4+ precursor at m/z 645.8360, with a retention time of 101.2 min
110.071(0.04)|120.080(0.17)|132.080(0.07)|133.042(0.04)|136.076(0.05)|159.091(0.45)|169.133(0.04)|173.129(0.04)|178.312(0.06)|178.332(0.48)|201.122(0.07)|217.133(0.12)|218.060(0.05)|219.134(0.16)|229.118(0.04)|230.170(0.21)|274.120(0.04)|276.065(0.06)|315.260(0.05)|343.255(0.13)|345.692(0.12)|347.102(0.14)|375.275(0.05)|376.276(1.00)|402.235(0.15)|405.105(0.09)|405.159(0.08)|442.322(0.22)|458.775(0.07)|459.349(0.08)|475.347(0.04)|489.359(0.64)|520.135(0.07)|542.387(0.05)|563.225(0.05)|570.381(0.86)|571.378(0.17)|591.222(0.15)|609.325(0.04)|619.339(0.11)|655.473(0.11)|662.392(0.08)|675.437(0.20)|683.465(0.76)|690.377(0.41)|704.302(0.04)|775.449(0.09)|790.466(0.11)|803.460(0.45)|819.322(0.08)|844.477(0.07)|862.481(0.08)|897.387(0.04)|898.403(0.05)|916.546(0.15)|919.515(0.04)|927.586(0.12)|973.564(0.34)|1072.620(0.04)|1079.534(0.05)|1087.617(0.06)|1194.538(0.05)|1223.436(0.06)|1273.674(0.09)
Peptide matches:
  (tmt)-IVQIPFC(cam)GEIDC(cam)EDWIK(tmt) (0.99)
PTMs: a TMT 6/10/11-plex tag on the N-terminus, carbamidomethylation on C7, carbamidomethylation on C12 and a TMT 6/10/11-plex tag on K17; Elemental formula: C111[13C]8H184N24[15N]2O33S2; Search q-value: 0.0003; Source protein: Bifunctional glutamate/proline--tRNA ligase (EPRS1, P07814); Position in protein: 1442-1458; Taxon: Homo sapiens; Observed mass: 2579.315 Da; Order taken from the database: P5-F6, G8-E9, I10-D11
Interpreted peaks: 120.080 is F immonium, 133.042 is C(cam) immonium, 159.091 is W immonium, 201.122 is int ID-CO, 218.060 is int C(cam)G, 229.118 is int ID, 230.170 is cleaved tag, 276.065 is int DC(cam), 315.260 is a1, 343.255 is b1, 347.102 is int C(cam)GE, 376.276 is y1, 405.105 is int DC(cam)E, 405.159 is int PFC(cam), 442.322 is b2, 489.359 is y2, 520.135 is int DC(cam)ED, 542.387 is a3, 570.381 is b3, 591.222 is int PFC(cam)GE, 655.473 is a4, 675.437 is y3, 683.465 is b4, 704.302 is int PFC(cam)GEI, 790.466 is y4, 919.515 is y5, 927.586 is b6, 1079.534 is y6, 1087.617 is b7, 1273.674 is b9

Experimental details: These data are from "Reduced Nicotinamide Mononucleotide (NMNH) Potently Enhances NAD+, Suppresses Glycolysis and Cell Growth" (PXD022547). Taxon: Homo sapiens. Experimental condition: material: cultured cells. Enzymatic digestion was performed using trypsin. Recorded with HCD fragmentation (instrument: Orbitrap Fusion Lumos).